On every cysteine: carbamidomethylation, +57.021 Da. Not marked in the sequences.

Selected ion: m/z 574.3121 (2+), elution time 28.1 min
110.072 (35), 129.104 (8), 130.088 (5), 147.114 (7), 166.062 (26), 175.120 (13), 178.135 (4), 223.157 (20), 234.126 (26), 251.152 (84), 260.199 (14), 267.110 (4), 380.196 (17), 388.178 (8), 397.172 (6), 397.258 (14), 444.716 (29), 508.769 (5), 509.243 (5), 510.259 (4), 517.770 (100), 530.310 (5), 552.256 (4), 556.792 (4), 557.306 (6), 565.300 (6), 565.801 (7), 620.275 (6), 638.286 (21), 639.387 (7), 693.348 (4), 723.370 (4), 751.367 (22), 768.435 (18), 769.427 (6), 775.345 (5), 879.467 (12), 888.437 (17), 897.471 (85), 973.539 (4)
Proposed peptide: LHEEIEHLK, 99%
Formula: C51H82N14O16 | Calculated mass: 1146.6033 Da | Error: +5.5 ppm | Matched intensity: 78% | Observed mass: 1146.610 Da
Identified fragments: 147.114: y1 | 260.199: y2 | 397.258: y3 | 639.387: y5 | 768.435: y6 | 897.471: y7 | 517.770: y8++ | 251.152: b2 | 380.196: b3 | 509.243: b4 | 751.367: b6 | 888.437: b7 | 444.716: b7++ | 129.104: y1-H2O | 130.088: y1-NH3 | 879.467: y7-H2O | 508.769: y8-H2O++ | 223.157: a2 | 723.370: a6 | 565.300: precursor-H2O++ | 565.801: precursor-NH3++ | 267.110: internal HE | 110.072: imm H

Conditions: The sample was sourced from Homo sapiens. Peptides were produced with trypsin as the protease. Frag. method: HCD.